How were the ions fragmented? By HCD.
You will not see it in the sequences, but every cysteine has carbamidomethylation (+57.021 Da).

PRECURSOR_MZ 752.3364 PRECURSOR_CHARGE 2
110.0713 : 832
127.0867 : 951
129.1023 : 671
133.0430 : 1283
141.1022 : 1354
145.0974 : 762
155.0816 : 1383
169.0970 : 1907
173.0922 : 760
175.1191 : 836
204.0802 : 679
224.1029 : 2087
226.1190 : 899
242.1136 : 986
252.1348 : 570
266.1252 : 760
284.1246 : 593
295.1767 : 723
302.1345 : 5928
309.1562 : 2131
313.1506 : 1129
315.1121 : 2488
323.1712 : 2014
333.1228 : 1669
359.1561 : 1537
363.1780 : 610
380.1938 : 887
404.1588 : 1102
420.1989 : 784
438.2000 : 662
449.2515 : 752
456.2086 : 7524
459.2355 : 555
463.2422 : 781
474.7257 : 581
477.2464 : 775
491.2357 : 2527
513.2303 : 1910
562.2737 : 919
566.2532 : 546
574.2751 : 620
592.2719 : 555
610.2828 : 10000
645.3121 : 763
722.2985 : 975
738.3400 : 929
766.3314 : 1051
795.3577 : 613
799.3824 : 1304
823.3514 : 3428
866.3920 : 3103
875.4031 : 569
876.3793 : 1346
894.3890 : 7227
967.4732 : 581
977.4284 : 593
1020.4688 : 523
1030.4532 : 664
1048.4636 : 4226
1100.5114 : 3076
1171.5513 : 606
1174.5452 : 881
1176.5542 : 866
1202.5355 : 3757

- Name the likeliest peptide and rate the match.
  ATCAPQHGAPGPGPAD (prob. 0.99)

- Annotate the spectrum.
  302.1345 = y3, 359.1561 = y4, 456.2086 = y5, 513.2303 = y6, 610.2828 = y7, 738.3400 = y9, 875.4031 = y10, 438.2000 = y10²⁺, 1100.5114 = y12, 1171.5513 = y13, 173.0922 = b2, 333.1228 = b3, 404.1588 = b4, 766.3314 = b7, 823.3514 = b8, 894.3890 = b9, 1048.4636 = b11, 1202.5355 = b13, 284.1246 = y3-H2O, 592.2719 = y7-H2O, 155.0816 = b2-H2O, 315.1121 = b3-H2O, 876.3793 = b9-H2O, 1030.4532 = b11-H2O, 145.0974 = a2, 795.3577 = a8, 866.3920 = a9, 1020.4688 = a11, 1174.5452 = a13, 141.1022 = internal-AP-CO, 169.0970 = internal-AP, 226.1190 = internal-PQ, 252.1348 = internal-PGP, 266.1252 = internal-QH, 309.1562 = internal-PGPG, 323.1712 = internal-APGP, 363.1780 = internal-PQH, 420.1989 = internal-PQHG, 477.2464 = internal-PGPGPA, 491.2357 = internal-PQHGA, 110.0713 = immonium H, 133.0430 = immonium C(cam)

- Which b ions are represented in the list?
  b2, b3, b4, b7, b8, b9, b11 and b13.

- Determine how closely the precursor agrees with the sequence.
  m/z (calc) = 752.3359; error = +0.7 ppm.

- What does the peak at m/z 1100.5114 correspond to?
  That peak, m/z 1100.5114, is y12: the last 12 residues (PQHGAPGPGPAD), charge 1+.